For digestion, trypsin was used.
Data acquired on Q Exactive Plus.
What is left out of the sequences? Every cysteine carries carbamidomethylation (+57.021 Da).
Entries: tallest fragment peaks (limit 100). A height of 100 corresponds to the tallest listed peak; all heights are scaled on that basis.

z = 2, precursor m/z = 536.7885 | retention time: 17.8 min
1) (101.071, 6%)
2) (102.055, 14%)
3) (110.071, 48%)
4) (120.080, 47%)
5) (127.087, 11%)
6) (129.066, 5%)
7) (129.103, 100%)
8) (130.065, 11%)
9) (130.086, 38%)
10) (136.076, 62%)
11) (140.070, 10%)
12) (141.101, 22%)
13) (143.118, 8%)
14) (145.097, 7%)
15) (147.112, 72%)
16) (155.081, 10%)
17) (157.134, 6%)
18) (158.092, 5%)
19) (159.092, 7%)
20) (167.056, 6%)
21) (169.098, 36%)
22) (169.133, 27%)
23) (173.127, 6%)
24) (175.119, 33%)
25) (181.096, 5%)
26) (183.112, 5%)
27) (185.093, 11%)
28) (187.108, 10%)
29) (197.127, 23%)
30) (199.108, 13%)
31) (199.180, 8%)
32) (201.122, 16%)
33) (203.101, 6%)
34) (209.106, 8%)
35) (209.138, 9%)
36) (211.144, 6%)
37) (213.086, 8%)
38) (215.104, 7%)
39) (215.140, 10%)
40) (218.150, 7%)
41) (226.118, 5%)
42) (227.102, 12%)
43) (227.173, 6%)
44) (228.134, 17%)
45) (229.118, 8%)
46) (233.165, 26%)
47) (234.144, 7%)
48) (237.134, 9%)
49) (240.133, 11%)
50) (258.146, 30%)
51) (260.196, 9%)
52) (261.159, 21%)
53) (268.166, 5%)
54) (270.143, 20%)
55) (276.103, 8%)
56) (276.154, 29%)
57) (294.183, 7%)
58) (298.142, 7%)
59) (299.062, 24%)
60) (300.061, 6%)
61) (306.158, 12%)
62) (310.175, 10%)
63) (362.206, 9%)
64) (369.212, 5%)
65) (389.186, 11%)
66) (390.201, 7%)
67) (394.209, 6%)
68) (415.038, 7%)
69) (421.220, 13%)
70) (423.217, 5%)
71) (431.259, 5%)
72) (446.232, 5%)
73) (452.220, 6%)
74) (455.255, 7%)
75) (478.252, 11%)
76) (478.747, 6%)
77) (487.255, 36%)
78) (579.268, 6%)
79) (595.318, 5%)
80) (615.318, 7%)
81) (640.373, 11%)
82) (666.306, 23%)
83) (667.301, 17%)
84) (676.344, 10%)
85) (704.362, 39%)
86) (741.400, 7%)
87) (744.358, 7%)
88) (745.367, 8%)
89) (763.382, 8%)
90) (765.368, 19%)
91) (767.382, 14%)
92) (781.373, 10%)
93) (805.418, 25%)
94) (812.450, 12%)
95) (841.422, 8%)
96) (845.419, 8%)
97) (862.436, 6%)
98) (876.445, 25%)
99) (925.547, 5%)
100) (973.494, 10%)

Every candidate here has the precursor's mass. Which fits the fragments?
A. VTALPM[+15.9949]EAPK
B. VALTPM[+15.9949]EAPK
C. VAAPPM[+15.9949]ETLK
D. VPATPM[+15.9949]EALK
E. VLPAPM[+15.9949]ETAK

The answer is VPATPM[+15.9949]EALK, option D. b and y ions matched to peaks: 4 for A, 3 for B, 4 for C, 10 for D and 5 for E.

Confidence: high
Labelled peaks:
Imm-E: 102.055
y1-H2O: 129.103
y1-NH3: 130.086
y1: 147.112
a2: 169.133
b2: 197.127
y2: 260.196
b3: 268.166
int PAT: 270.143
b4: 369.212
y9-CH4SO++: 455.255
y9-H2O++: 478.252
y9++: 487.255
y6: 704.362
y7: 805.418
y8-CH4SO: 812.450
y8: 876.445
y9: 973.494